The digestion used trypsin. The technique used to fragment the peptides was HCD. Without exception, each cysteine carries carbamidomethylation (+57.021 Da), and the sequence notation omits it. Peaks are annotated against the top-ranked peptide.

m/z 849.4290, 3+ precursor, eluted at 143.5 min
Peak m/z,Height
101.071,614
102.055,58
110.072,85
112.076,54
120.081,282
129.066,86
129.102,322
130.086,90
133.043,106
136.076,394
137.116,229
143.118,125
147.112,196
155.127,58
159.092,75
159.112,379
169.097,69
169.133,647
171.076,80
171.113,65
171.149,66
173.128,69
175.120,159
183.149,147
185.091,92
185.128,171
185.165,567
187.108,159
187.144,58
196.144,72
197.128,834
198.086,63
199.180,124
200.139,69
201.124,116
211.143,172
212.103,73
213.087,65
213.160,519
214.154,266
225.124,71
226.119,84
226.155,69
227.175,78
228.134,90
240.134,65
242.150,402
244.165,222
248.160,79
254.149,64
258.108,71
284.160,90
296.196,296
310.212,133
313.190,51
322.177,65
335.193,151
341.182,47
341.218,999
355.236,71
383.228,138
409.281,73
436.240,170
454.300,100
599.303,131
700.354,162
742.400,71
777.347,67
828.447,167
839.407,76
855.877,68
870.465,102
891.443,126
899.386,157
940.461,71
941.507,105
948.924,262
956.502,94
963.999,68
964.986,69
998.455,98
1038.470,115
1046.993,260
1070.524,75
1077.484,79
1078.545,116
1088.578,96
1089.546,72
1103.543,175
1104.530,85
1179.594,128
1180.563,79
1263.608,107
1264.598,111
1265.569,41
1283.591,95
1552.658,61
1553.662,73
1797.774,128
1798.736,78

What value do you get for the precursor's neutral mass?
By the relation M = (m/z − 1.00728) × 3, M is 2545.265 Da.

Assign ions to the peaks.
{"147.11": "y1 +K", "248.16": "y2 +T", "335.19": "y3 +S", "436.24": "y4 +T", "599.30": "y5 +Y", "700.35": "y6 +T", "828.45": "y7 +K", "956.50": "y8 +Q", "1263.61": "y10 +CF", "1552.66": "y12 +CE", "855.88": "y14^2+ +GT", "1797.77": "y15 +S", "899.39": "y15^2+", "948.92": "y16^2+ +V", "998.46": "y17^2+ +V", "1046.99": "y18^2+ +P", "213.16": "b2 +VL", "341.22": "b3 +Q", "454.30": "b4 +L", "129.10": "y1-H2O", "130.09": "y1-NH3", "159.09": "y3-H2O^2+", "1038.47": "y18-NH3^2+", "185.17": "a2", "296.20": "internal-PVV", "310.21": "internal-LPV", "355.24": "internal-LQL", "383.23": "internal-PVVS", "409.28": "internal-LPVV", "101.07": "immonium Q", "102.06": "immonium E", "120.08": "immonium F", "133.04": "immonium C(cam)", "136.08": "immonium Y", "1553.66": "y12 isotope"}

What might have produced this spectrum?
VLQLPVVSGTCECFQKTYTSTK
Chance of being right: 99%

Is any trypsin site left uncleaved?
It contains 1, located after K16.

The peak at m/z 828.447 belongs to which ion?
The ion y7 gives the peak at m/z 828.447; it corresponds to the last 7 residues (KTYTSTK), charge 1+.

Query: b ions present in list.
b2, b3 and b4.